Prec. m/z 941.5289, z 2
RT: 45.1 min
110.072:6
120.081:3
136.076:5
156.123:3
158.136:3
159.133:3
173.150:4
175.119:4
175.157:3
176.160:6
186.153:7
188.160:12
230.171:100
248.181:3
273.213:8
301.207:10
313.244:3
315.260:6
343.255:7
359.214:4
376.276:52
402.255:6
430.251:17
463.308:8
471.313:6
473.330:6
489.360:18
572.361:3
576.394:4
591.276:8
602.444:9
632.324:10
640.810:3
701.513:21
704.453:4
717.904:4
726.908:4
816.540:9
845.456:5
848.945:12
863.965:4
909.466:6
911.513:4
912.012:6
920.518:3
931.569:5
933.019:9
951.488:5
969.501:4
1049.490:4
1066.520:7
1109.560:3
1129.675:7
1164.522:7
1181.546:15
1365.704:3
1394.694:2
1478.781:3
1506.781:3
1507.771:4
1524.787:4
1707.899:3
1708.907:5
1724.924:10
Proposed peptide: [+229.1629]-AEW[+15.9949]YRDDVLLK[+229.1629] (good, 90%)
Modified residues: a TMT 6/10/11-plex tag on the N-terminus, oxidation on W3 and a TMT 6/10/11-plex tag on K11
Molecular formula: C81[13C]8H138N18[15N]2O24
Precursor error: +1.6 ppm
Share of listed intensity explained: 65%
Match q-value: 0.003
Precursor neutral mass: 1881.043 Da
Order not fixed by the main ion series: Y4-R5
What each peak is: 136.08 imm Y, 230.17 tag ion, 273.21 a1, 301.21 b1, 376.28 y1, 402.26 a2, 430.25 b2, 489.36 y2, 591.28 b7^2, 602.44 y3, 632.32 b3, 640.81 b8^2, 701.51 y4, 717.90 y9-H2O^2, 726.91 y9^2, 816.54 y5, 931.57 y6, 933.02 parent-NH3^2, 951.49 b5, 1049.49 b6-NH3, 1066.52 b6, 1164.52 b7-NH3, 1181.55 b7, 1478.78 a10, 1506.78 b10, 1507.77 b10+i

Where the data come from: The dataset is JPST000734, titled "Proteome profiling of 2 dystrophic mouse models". Taxonomy: Mus musculus. Sample conditions: strain: C57BL/6 background; material: tibialis anterior muscle; health: mixed: healthy and Duchenne muscular dystrophy models; time: 16 weeks of age; multiplexed genotypes: wild type, mdx, mdx52 (3 mice each); fraction: IEF fraction 47. Protease used: trypsin. Instrument used: Q Exactive. Fragmentation used: HCD.